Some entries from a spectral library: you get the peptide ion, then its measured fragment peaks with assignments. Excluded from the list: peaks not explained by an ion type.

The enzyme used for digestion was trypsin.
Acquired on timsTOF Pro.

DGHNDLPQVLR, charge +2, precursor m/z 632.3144
	(612.375 1000) = y5
	(652.266 429) = b6
	(955.534 417) = y8 isotope
	(954.528 390) = y8
	(623.806 385) = precursor-NH3^2+
	(725.454 376) = y6
	(537.779 254) = y9-NH3^2+
	(539.181 236) = b5
	(840.478 234) = y7
	(623.313 206) = precursor-H2O^2+
	(546.298 195) = y9^2+
	(310.117 150) = b3
P(correct): 0.99